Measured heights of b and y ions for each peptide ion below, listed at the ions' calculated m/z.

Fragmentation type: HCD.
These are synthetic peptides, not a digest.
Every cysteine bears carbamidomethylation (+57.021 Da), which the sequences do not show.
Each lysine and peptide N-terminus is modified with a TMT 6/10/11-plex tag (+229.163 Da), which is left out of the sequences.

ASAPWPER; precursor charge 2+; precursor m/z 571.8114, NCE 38
Masse 175.119 Int. 100 <y1>
Masse 459.276 Int. 94 <b3>
Masse 742.409 Int. 56 <b5>
Masse 388.239 Int. 31 <b2>
Masse 301.207 Int. 26 <b1>
Masse 842.416 Int. 23 <y7>
Masse 556.329 Int. 22 <b4>
Masse 684.346 Int. 22 <y5>
Masse 401.214 Int. 21 <y3>
Masse 968.504 Int. 16 <b7>
Masse 755.383 Int. 8 <y6>
Masse 587.294 Int. 4 <y4>
Masse 304.162 Int. 2 <y2>
Masse 342.677 Int. 1 <y5²⁺>
Masse 839.461 Int. 1 <b6>

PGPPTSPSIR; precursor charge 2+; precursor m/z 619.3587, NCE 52
Masse 384.244 Int. 100 <b2>
Masse 175.119 Int. 81 <y1>
Masse 472.288 Int. 29 <y4>
Masse 679.398 Int. 13 <b5>
Masse 280.164 Int. 11 <y5²⁺>
Masse 288.203 Int. 11 <y2>
Masse 559.320 Int. 11 <y5>
Masse 481.297 Int. 10 <b3>
Masse 766.430 Int. 10 <b6>
Masse 757.420 Int. 8 <y7>
Masse 854.473 Int. 8 <y8>
Masse 911.495 Int. 4 <y9>
Masse 327.223 Int. 3 <b1>
Masse 660.367 Int. 3 <y6>

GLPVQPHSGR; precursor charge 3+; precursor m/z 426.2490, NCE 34
Masse 400.276 Int. 100 <b2>
Masse 553.284 Int. 68 <y5>
Masse 596.397 Int. 38 <b4>
Masse 277.146 Int. 19 <y5²⁺>
Masse 319.172 Int. 16 <y3>
Masse 456.231 Int. 15 <y4>
Masse 228.619 Int. 11 <y4²⁺>
Masse 175.119 Int. 7 <y1>
Masse 724.456 Int. 7 <b5>
Masse 497.328 Int. 6 <b3>
Masse 287.192 Int. 4 <b1>
Masse 681.343 Int. 4 <y6>
Masse 232.140 Int. 2 <y2>

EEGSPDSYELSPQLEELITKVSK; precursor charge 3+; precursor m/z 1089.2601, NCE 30
Masse 922.069 Int. 100 <y12²⁺>
Masse 844.389 Int. 69 <b6>
Masse 1423.643 Int. 64 <b11>
Masse 632.309 Int. 50 <b4>
Masse 1020.682 Int. 47 <y5>
Masse 1336.611 Int. 46 <b10>
Masse 1211.696 Int. 45 <y17²⁺>
Masse 1223.526 Int. 42 <b9>
Masse 965.585 Int. 40 <y13²⁺>
Masse 463.308 Int. 37 <y2>
Masse 562.376 Int. 37 <y3>
Masse 1133.766 Int. 36 <y6>
Masse 1317.736 Int. 33 <y19²⁺>
Masse 376.276 Int. 24 <y1>
Masse 488.255 Int. 24 <b2>
Masse 931.421 Int. 23 <b7>
Masse 1022.127 Int. 23 <y14²⁺>
Masse 1094.484 Int. 23 <b8>
Masse 623.929 Int. 22 <y7²⁺>
Masse 1352.702 Int. 22 <b20²⁺>
Masse 359.213 Int. 18 <b1>
Masse 919.634 Int. 18 <y4>
Masse 1246.850 Int. 18 <y7>
Masse 567.387 Int. 15 <y6²⁺>
Masse 688.450 Int. 15 <y8²⁺>
Masse 510.845 Int. 14 <y5²⁺>
Masse 809.513 Int. 14 <y10²⁺>
Masse 1402.236 Int. 14 <b21²⁺>
Masse 1375.892 Int. 13 <y8>
Masse 1504.935 Int. 12 <y9>
Masse 752.971 Int. 11 <y9²⁺>
Masse 1086.648 Int. 11 <y15²⁺>
Masse 1445.752 Int. 9 <b22²⁺>
Masse 1843.130 Int. 9 <y12>
Masse 545.277 Int. 8 <b3>
Masse 1618.019 Int. 8 <y10>
Masse 1168.180 Int. 7 <y16²⁺>
Masse 460.321 Int. 5 <y4²⁺>
Masse 1361.252 Int. 5 <y20²⁺>
Masse 1454.284 Int. 5 <y22²⁺>

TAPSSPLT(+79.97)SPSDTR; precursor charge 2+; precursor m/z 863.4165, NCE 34
Masse 276.167 Int. 100 <y2>
Masse 402.255 Int. 47 <b2>
Masse 331.218 Int. 32 <b1>
Masse 673.372 Int. 24 <b5>
Masse 662.310 Int. 18 <y6>
Masse 175.119 Int. 14 <y1>
Masse 575.278 Int. 10 <y5>
Masse 586.340 Int. 7 <b4>
Masse 883.509 Int. 5 <b7>
Masse 391.194 Int. 2 <y3>

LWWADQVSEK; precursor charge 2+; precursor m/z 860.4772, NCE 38
Masse 343.254 Int. 100 <b1>
Masse 529.334 Int. 58 <b2>
Masse 376.276 Int. 47 <y1>
Masse 592.350 Int. 46 <y3>
Masse 901.477 Int. 29 <b5>
Masse 819.477 Int. 27 <y5>
Masse 715.413 Int. 21 <b3>
Masse 691.419 Int. 18 <y4>
Masse 1005.541 Int. 18 <y7>
Masse 505.318 Int. 15 <y2>
Masse 934.504 Int. 15 <y6>
Masse 1029.536 Int. 12 <b6>
Masse 1191.621 Int. 12 <y8>
Masse 786.450 Int. 11 <b4>
Masse 1377.700 Int. 7 <y9>
Masse 1128.604 Int. 5 <b7>
Masse 1215.636 Int. 2 <b8>
Masse 1344.679 Int. 2 <b9>